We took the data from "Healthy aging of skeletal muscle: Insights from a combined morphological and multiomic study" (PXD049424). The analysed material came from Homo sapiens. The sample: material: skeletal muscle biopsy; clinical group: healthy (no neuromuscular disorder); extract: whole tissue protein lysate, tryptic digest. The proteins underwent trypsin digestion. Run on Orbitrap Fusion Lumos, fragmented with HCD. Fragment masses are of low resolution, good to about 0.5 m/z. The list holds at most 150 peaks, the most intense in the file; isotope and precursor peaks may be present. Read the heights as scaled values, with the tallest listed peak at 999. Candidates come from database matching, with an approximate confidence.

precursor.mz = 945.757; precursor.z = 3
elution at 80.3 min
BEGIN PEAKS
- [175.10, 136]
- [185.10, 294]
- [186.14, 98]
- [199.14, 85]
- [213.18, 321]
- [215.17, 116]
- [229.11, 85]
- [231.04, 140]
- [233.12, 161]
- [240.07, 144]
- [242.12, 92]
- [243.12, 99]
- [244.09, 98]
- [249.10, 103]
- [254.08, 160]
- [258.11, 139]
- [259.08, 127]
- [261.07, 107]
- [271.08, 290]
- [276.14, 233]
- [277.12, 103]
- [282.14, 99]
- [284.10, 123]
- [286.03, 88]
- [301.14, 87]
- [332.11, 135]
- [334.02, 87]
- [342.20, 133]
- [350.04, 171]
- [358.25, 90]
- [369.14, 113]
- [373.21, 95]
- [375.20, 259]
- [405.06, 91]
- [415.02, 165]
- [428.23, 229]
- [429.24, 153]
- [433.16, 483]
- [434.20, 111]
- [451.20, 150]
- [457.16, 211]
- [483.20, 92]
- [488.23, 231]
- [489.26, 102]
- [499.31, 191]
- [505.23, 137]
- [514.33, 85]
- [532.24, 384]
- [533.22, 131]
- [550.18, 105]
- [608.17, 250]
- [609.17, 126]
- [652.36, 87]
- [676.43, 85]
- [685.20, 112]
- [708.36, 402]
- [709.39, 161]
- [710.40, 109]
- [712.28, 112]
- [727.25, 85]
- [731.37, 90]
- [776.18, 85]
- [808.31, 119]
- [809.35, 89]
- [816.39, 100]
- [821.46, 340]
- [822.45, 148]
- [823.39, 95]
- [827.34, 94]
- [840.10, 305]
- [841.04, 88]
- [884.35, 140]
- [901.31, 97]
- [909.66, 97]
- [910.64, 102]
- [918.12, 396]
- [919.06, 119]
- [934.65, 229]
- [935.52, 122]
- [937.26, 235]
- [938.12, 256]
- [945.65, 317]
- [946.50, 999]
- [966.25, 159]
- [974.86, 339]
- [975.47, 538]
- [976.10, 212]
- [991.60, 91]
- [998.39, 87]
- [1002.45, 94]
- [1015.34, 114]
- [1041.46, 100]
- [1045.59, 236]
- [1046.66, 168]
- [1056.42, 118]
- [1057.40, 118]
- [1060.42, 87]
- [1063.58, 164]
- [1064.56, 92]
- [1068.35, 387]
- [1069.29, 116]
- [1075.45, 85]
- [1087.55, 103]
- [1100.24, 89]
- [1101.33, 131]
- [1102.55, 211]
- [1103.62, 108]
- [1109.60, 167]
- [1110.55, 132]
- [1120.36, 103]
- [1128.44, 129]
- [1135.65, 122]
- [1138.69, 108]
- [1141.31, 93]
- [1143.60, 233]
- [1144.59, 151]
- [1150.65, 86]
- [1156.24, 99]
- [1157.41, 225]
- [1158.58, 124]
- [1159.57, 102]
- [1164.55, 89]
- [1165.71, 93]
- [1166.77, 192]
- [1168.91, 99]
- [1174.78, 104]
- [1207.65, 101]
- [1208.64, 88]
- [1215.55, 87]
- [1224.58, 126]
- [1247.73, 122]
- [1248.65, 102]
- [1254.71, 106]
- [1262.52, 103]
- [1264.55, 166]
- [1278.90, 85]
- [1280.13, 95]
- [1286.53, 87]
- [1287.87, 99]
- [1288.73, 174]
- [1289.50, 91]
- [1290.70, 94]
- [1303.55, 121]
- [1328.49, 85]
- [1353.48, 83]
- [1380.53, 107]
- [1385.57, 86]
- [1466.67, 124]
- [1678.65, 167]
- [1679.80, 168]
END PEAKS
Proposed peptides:
1. DSM(ox)TVC(triox)WNRPDSDGGSEIIGYIVEK: fairly high, 90%
Modified residues: oxidation on M3 and trioxidation on C6 | Calculated monoisotopic mass: 2834.2375 Da | Share of listed intensity explained: 32% | Backbone bonds with an ion: 18 of 24 | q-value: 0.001 | Protein match: Titin (TTN, Q8WZ42) | Measured neutral mass: 2834.249 Da | Stretches of unproven order: D1-M3, P10-D11, S12-D13, G20-Y21, E24-K25
Peak identities: 175.10: a2; 258.11: y2-H2O; 276.14: y2; 332.11: b3-H2O; 350.04: b3; 375.20: y3; 433.16: b4-H2O; 434.20: b4-H2O 13C; 451.20: b4; 488.23: y4; 489.26: y4 13C; 532.24: y9++ or b5-H2O; 550.18: b5; 685.20: b11++; 708.36: y6; 709.39: y6 13C; 821.46: y7; 822.45: y7 13C; 840.10: y16++; 918.12: y17++; 934.65: y8; 935.52: y8 13C; 975.47: y18++; 1063.58: y9; 1068.35: y19++; 1143.60: y20++; 1150.65: y10; 1157.41: b9; 1158.58: b9 13C; 1207.65: y11; 1208.64: y11 13C; 1264.55: y12; 1466.67: y14; 1678.65: y16; 1679.80: y16 13C